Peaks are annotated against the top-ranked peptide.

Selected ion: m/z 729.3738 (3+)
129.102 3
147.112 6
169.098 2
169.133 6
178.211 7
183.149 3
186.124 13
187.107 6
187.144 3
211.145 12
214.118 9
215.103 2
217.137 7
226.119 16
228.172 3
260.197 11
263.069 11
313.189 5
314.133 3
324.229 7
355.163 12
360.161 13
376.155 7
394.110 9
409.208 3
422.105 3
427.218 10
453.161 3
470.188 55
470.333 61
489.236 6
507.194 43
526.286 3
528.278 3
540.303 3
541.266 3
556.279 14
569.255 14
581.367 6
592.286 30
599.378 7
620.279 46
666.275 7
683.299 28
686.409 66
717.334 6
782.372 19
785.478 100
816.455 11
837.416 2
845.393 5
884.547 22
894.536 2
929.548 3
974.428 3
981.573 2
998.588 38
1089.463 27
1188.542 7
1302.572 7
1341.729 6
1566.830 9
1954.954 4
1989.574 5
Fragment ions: 147.112 -> y1; 260.197 -> y2; 187.144 -> y3^2; 470.333 -> y4; 599.378 -> y5; 686.409 -> y6; 785.478 -> y7; 884.547 -> y8; 998.588 -> y9; 1341.729 -> y12; 1566.830 -> y14; 360.161 -> b3; 507.194 -> b4; 620.279 -> b5; 717.334 -> b6; 845.393 -> b7; 974.428 -> b8; 1089.463 -> b9; 1188.542 -> b10; 1302.572 -> b11; 129.102 -> y1-H2O; 581.367 -> y5-H2O; 981.573 -> y9-NH3; 556.279 -> b5-CH4SO; 217.137 -> a2; 592.286 -> a5; 169.098 -> internal-VS-H2O; 183.149 -> internal-IP-CO; 186.124 -> internal-VN-CO; 187.107 -> internal-VS; 211.145 -> internal-IP; 214.118 -> internal-VN; 215.103 -> internal-DV; 226.119 -> internal-PQ; 263.069 -> internal-DM(ox); 313.189 -> internal-VNV; 314.133 -> internal-SEP; 324.229 -> internal-PLI; 355.163 -> internal-PQE; 376.155 -> internal-DM(ox)I; 394.110 -> internal-MDM(ox); 427.218 -> internal-SEPL; 470.188 -> internal-PQED; 569.255 -> internal-PQEDV; 683.299 -> internal-PQEDVN
Plausible peptides: {"LMDM(ox)IPQEDVNVVSEPLIK": 0.60, "LM(ox)DMIPQEDVNVVSEPLIK": 0.40}
The doubt is over which residue is modified.
Organism: Trichoplusia ni
Measured neutral mass: 2185.100 Da

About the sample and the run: Species in the dataset: Spodoptera frugiperda and Trichoplusia ni. Experimental condition: strain: High Five; material: cells; extract: tryptic peptides, high pH reversed-phase prefractionated; method: MaxQuant Andromeda peak list, HCD FTMS. The peptides come from proteins digested with trypsin. Fragments with a clear isotope pattern were recalculated as singly charged ions.